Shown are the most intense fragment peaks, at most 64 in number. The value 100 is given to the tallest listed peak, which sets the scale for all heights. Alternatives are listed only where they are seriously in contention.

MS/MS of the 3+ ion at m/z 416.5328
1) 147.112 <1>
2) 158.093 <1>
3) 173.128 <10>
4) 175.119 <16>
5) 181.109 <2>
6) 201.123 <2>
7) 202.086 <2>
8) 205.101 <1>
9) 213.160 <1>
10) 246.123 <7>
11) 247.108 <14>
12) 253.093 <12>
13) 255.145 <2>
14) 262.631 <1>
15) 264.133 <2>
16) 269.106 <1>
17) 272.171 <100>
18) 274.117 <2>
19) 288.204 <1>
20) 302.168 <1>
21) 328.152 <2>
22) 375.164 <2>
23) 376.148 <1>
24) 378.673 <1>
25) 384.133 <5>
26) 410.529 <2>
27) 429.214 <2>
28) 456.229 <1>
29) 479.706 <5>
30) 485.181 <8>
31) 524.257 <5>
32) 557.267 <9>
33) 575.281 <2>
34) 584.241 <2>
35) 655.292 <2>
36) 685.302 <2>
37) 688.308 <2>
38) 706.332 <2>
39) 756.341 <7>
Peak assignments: 175.119 is y1, 272.171 is y2, 524.257 is y4, 262.631 is y4 2+, 655.292 is y5, 328.152 is y5 2+, 756.341 is y6, 378.673 is y6 2+, 158.093 is y1-NH3, 255.145 is y2-NH3, 274.117 is b2-H2O, 375.164 is b3-H2O, 376.148 is b3-NH3, 575.281 is b5-H2O, 479.706 is b8-H2O 2+, 264.133 is a2, 410.529 is precursor-H2O 3+, 173.128 is internal TV-CO, 201.123 is internal TV, 253.093 is internal HD, 269.106 is internal MH, 302.168 is internal TVT, 384.133 is internal MHD, 485.181 is internal TMHD
Interpretation: QYTVTMHDPR
P(correct): 0.99
Modifications: none | Formula: C53H82N16O17S | Calculated monoisotopic mass: 1246.5765 Da | Mass error: +0.1 ppm | Protein match: Serine/threonine-protein kinase/endoribonuclease IRE2 (ERN2, Q76MJ5) | Measured neutral mass: 1246.577 Da | Specificity: one end was not made by the enzyme | Order taken from the database: Q1-V4, H7-D8

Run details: The sample analysed here came from Homo sapiens. The sample: strain: LS174T; material: colon epithelial cell line. Peptides were generated by digestion with trypsin. Mass spectrometer used: Q Exactive. Peaks come from MaxQuant's processed lists, in which most multiply charged fragments are given as 1+.